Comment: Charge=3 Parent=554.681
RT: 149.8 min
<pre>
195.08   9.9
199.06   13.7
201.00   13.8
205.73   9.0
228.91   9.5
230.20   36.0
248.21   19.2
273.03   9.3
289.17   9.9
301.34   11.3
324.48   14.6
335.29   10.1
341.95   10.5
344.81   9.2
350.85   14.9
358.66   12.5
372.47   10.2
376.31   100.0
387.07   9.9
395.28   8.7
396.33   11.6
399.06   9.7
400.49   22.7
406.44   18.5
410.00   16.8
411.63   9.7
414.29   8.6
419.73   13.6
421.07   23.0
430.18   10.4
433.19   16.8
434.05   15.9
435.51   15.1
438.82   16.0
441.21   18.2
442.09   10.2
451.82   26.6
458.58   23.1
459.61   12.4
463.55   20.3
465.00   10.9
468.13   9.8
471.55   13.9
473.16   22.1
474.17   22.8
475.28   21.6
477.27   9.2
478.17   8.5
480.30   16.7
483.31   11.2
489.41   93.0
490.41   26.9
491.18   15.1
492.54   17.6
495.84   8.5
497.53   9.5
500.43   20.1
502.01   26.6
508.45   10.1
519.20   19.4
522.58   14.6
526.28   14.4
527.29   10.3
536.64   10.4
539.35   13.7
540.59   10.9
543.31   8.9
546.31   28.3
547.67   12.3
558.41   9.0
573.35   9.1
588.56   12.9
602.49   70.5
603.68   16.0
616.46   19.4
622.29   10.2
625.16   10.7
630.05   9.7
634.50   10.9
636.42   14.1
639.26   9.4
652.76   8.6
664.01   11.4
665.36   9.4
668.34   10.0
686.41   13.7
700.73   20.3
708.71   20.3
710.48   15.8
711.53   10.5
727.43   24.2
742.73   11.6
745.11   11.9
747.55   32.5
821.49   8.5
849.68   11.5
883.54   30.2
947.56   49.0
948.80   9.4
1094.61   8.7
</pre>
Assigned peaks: 376.31 -> y1 +K[+229.1629]; 489.41 -> y2 +L; 602.49 -> y3 +L; 458.58 -> y6++ +AEI; 558.41 -> y8++ +SL; 747.55 -> b5; 410.00 -> b6++ +A; 947.56 -> b7 +E; 603.68 -> y3 isotope
Top candidate: [+229.1629]-M[+15.9949]IGSLAEILLK[+229.1629]
Probability: 99%
Chemical formula: C70[13C]8H138N14[15N]2O20S; Calculated monoisotopic mass: 1661.0203 Da; Matched intensity: 24%; Backbone bonds with an ion: 7 of 10; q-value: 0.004; Organism: Homo sapiens; Precursor neutral mass: 1661.021 Da

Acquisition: Sample species: Homo sapiens. Protein cleavage by trypsin. Recorded with HCD fragmentation (instrument: Orbitrap Fusion). Fragment tolerance: 0.5 m/z.